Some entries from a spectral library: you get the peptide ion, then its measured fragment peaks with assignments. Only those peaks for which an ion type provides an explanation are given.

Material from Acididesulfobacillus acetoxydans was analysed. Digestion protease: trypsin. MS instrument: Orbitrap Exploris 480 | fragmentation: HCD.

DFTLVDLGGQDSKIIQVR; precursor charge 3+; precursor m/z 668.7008
101.072, 308 Q immonium
120.082, 306 F immonium
171.114, 135 int LG
175.119, 196 y(1)
235.109, 745 a(2)
263.104, 345 b(2)
346.141, 446 b(3)-H2O
364.151, 266 b(3)
459.229, 206 b(4)-H2O
515.333, 122 y(4)
572.330, 186 y(10)++
600.844, 434 y(11)++
657.384, 762 y(12)++
714.897, 886 y(13)++
764.431, 999 y(14)++
820.975, 196 y(15)++
843.546, 234 y(7)
871.501, 264 y(16)++
1200.678, 222 y(11)
Reliability: 99%

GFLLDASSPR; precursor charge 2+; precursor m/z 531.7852
120.081, 951 F immonium
175.120, 530 y(1)
177.103, 374 a(2)
205.099, 363 b(2)
318.184, 225 b(3)
446.238, 129 y(4)
517.277, 339 y(5)
632.303, 999 y(6)
745.387, 786 y(7)
858.477, 258 y(8)
Reliability: 99%

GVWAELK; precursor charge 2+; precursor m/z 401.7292
102.056, 44 E immonium
129.103, 999 a(2)
130.087, 74 y(1)-NH3
147.114, 148 y(1)
157.098, 194 b(2)
159.092, 249 W immonium
201.089, 19 int AE
230.130, 29 int WA-CO
258.126, 82 int WA
260.198, 172 y(2)
315.170, 252 y(5)-NH3++
323.684, 28 y(5)++
371.233, 68 y(3)-H2O
387.168, 171 int WAE
389.244, 68 y(3)
460.279, 244 y(4)
500.255, 33 int WAEL
646.359, 524 y(5)
Reliability: 99%

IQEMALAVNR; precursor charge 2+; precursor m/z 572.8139
101.072, 29 Q immonium
104.053, 16 M immonium
157.134, 117 int AL-CO
175.120, 84 y(1)
185.129, 119 int AL
214.157, 30 a(2)
225.124, 95 b(2)-NH3
242.151, 273 b(2)
258.110, 71 int QE
272.137, 19 y(2)-NH3
289.165, 32 y(2)
332.128, 16 int EMA
371.194, 128 b(3)
388.234, 49 y(3)
389.154, 16 int QEM
459.270, 216 y(4)
507.266, 168 y(9)-H2O++
516.268, 23 y(9)++
643.392, 314 y(6)
774.432, 382 y(7)
885.474, 47 y(8)-H2O
886.456, 35 y(8)-NH3
903.477, 999 y(8)
1014.506, 144 y(9)-NH3
1031.528, 75 y(9)
Reliability: 99%